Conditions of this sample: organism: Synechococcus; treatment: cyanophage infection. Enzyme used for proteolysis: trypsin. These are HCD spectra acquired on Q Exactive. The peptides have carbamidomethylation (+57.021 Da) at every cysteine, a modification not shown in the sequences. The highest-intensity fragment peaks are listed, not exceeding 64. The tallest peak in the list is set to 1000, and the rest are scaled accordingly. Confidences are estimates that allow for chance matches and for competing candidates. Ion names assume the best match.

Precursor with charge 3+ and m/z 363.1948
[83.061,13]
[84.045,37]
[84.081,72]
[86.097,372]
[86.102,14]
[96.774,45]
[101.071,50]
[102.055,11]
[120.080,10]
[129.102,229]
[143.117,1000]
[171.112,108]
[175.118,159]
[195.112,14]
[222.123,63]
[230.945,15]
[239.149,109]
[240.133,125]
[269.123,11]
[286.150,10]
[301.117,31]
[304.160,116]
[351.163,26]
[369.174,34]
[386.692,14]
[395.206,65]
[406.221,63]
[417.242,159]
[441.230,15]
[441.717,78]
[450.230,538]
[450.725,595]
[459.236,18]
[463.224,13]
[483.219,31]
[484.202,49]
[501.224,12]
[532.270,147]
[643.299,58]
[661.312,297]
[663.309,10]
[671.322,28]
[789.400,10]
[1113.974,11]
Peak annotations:
mz,ion
175.118,y1 +R
304.160,y2 +E
417.242,y3 +I
532.270,y4 +D
661.312,y5 +E
789.400,y6 +K
395.206,y6^2
459.236,y7^2 +Q
171.112,b2 +GI
286.150,y2-H2O
643.299,y5-H2O
386.692,y6-NH3^2
450.230,y7-H2O^2
450.725,y7-NH3^2
143.117,a2
501.224,internal QKED
84.045,Imm-E-H2O
84.081,Imm-K-NH3
86.097,Imm-L/I
101.071,Imm-Q
102.055,Imm-E
Top candidate: GIQKEDIER - very high
Calculated mass: 1086.5669 Da
Error: -4.0 ppm
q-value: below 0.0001
Residues the ladder does not order: G1-I2